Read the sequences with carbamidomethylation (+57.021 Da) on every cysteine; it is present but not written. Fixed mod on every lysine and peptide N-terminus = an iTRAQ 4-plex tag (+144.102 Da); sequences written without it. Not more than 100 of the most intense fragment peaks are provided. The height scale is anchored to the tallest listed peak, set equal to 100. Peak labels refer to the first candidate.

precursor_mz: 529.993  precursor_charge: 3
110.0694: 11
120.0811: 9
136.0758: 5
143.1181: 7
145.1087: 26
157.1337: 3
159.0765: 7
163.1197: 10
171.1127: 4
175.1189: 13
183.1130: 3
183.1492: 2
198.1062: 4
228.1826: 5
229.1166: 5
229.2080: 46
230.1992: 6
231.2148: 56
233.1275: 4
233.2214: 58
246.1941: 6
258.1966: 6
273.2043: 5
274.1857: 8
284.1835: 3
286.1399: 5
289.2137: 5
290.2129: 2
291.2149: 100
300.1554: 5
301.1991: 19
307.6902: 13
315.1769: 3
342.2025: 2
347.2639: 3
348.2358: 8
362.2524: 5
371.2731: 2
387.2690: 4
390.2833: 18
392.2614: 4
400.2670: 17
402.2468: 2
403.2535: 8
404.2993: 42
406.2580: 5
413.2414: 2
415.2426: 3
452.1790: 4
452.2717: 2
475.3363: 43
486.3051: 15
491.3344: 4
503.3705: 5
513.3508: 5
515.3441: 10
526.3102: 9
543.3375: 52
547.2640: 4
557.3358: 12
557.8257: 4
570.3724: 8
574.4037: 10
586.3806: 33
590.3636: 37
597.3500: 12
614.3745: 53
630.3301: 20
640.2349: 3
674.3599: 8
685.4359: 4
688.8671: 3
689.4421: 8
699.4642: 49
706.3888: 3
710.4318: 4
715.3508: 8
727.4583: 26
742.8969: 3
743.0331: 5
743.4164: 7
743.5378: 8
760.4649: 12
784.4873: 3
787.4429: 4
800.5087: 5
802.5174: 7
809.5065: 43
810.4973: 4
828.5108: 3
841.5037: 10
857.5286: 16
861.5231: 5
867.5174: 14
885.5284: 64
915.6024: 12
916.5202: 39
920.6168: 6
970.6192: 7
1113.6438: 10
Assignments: 291.21 y1 +K, 404.30 y2 +L, 475.34 y3 +A, 590.36 y4 +N[Deamidated], 760.46 y6 +GL, 861.52 y7 +T, 543.34 b3 +RIE, 614.37 b4 +A, 307.69 b4(2+), 727.46 b5 +I, 828.51 b6 +T, 885.53 b7 +G, 1113.64 b9 +LN[Deamidated], 273.20 y1-H2O, 274.19 y1-NH3, 387.27 y2-NH3, 526.31 b3-NH3, 597.35 b4-NH3, 710.43 b5-NH3, 810.50 b6-H2O, 867.52 b7-H2O, 515.34 a3, 586.38 a4, 699.46 a5, 800.51 a6, 857.53 a7, 286.14 internal GLN[Deamidated], 300.16 internal LN[Deamidated]A, 413.24 internal LN[Deamidated]AL, 145.11 tag ion
Peptide call: RIEAITGLN[Deamidated]ALK - very strong
Mods: deamidation on N9 | Share of listed intensity explained: 50% | Bond coverage: 9 of 11 | Source protein: Alanine--tRNA ligase (alaS, Q5F7C4) | Taxon: Neisseria gonorrhoeae | Order not shown by the fragments: R1-E3

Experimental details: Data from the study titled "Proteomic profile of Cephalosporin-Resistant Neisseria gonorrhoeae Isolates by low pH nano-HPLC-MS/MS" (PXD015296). Material from Neisseria gonorrhoeae was analysed. The study compares the whole-cell proteomes of three extended-spectrum cephalosporin-resistant Neisseria gonorrhoeae clinical isolates with the susceptible reference strain ATCC 49226 to explore resistance mechanisms. All four strains were labelled with iTRAQ 4plex, mixed, and fractionated by high-pH reversed-phase chromatography before low-pH nano-LC-MS/MS. The sample: material: cells; medium: GC agar; time: 20 h growth; extract: whole-cell lysate, tryptic peptides; itraq channels: reference strain ATCC 49226 (114) and three cephalosporin-resistant clinical isolates (115, 116, 117). The peptides come from proteins digested with trypsin. Source instrument: Q Exactive.